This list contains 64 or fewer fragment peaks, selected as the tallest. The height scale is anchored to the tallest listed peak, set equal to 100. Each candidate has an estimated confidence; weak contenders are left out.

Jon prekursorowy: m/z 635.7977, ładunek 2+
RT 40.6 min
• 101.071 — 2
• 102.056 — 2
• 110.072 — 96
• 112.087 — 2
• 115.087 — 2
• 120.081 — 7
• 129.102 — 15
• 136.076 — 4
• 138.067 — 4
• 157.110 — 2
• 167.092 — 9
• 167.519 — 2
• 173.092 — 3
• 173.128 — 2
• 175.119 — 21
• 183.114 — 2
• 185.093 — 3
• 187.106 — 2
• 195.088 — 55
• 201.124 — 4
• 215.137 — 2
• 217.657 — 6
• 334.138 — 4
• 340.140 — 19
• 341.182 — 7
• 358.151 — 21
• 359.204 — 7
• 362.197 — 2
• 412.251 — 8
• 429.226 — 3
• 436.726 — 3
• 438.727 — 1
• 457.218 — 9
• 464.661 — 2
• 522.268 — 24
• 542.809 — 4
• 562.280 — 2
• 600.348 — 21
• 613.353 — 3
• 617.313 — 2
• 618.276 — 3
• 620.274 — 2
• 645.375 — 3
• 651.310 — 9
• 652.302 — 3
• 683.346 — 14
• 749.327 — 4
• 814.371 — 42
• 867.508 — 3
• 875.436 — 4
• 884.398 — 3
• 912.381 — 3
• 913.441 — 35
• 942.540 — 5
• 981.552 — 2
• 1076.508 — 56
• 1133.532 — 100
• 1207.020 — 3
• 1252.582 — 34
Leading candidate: HGYVYEYPSR, probability 99%
PTMs: none
Formula: C59H79N15O17
Intensity explained: 74%
Bonds covered: 8 of 9
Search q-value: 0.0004
Species: Homo sapiens
Explained peaks: 102.056 (imm(E)); 110.072 (imm(H)); 112.087 (imm(R-NH3)); 136.076 (imm(Y)); 157.110 (y1-H2O); 167.092 (a2); 175.119 (y1); 185.093 (internal PS); 195.088 (b2); 340.140 (b3-H2O); 358.151 (b3); 359.204 (y3); 429.226 (a4); 457.218 (b4); 522.268 (y4); 651.310 (y5); 749.327 (b6); 814.371 (y6); 884.398 (a7); 912.381 (b7); 913.441 (y7); 1076.508 (y8); 1133.532 (y9)

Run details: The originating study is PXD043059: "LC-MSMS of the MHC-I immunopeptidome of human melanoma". The specimen is from Homo sapiens. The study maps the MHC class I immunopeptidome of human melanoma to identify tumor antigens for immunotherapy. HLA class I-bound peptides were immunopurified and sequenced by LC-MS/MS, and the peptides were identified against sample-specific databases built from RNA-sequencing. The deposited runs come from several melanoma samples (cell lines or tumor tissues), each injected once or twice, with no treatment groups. Experimental condition: extract: MHC class I immunoprecipitated peptides. Digestion protocol: none (no protease). Measured on orbitrap.